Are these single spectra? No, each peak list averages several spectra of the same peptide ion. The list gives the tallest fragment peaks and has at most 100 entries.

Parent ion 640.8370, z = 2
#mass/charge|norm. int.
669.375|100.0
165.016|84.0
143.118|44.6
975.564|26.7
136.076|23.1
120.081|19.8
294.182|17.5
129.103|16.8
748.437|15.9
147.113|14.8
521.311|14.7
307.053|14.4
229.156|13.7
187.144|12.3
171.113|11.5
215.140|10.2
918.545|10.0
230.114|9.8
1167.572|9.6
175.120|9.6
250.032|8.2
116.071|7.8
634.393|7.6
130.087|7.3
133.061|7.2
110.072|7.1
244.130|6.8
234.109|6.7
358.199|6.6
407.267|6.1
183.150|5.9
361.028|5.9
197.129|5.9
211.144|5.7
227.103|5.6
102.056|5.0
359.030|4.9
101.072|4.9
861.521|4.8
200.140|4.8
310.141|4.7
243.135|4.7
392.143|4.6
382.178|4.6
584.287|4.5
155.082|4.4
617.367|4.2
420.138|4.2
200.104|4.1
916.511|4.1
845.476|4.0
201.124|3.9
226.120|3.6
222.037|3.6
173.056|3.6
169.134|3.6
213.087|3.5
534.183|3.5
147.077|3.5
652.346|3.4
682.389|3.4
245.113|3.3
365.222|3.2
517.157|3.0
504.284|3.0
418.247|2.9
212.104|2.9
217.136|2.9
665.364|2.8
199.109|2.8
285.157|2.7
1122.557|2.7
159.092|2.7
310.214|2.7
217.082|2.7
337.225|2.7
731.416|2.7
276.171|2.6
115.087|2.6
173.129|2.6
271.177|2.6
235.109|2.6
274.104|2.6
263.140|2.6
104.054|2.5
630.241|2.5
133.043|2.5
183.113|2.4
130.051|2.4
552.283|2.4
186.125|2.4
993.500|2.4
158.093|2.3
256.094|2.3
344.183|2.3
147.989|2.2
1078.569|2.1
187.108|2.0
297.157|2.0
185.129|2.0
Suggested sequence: GLC[Dioxidation]GGLNINLFK [0.99]
Modified residues: dioxidation on C3 | Chemical formula: C56H93N15O17S | Monoisotopic mass: 1279.6595 Da | Species: Escherichia coli | Residues whose order the peaks leave open: G1-L2
Peak annotations: 147.113 (y1); 294.182 (y2); 407.267 (y3); 521.311 (y4); 634.393 (y5); 748.437 (y6); 861.521 (y7); 918.545 (y8); 975.564 (y9); 171.113 (b2); 129.103 (y1-18); 130.087 (y1-17); 276.171 (y2-18); 504.284 (y4-17); 617.367 (y5-17); 731.416 (y6-17); 143.118 (a2); 285.157 (internal-GLN); 120.081 (Imm-F)

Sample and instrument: The specimen is from Escherichia coli. Fragmentation: HCD.